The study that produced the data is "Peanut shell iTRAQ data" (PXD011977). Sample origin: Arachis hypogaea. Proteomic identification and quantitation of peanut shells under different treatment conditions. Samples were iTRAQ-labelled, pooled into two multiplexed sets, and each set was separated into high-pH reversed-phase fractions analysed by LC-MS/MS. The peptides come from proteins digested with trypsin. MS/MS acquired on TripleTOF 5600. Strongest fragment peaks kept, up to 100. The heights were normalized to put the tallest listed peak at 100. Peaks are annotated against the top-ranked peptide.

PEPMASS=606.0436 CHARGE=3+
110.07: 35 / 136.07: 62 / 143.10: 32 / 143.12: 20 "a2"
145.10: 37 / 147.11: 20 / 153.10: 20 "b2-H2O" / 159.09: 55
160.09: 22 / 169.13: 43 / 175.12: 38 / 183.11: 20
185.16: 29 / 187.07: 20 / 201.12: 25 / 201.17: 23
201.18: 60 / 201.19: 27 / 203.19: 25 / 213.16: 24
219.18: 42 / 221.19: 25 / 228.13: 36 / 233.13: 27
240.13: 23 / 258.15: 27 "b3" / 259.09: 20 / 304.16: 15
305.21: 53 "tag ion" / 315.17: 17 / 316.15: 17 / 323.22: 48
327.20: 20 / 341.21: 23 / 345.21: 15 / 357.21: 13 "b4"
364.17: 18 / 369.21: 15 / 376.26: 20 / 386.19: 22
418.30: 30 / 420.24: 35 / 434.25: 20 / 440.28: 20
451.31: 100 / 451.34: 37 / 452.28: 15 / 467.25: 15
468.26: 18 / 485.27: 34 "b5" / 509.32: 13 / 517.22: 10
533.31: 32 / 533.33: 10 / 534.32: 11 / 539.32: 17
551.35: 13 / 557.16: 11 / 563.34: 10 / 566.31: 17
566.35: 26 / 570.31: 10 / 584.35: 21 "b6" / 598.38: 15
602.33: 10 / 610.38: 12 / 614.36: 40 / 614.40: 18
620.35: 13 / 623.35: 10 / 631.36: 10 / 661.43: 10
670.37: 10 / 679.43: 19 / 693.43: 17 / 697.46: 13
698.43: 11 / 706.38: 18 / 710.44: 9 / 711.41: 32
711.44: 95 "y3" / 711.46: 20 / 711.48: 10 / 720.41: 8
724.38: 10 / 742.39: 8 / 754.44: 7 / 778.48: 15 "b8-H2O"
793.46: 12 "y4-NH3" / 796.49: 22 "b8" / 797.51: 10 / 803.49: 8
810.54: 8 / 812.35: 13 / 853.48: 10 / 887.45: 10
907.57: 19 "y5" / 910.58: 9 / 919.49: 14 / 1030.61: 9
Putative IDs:
* VASVQVIVIPVPYK[iTRAQ8plex] 60%
Observed mass: 1815.109 Da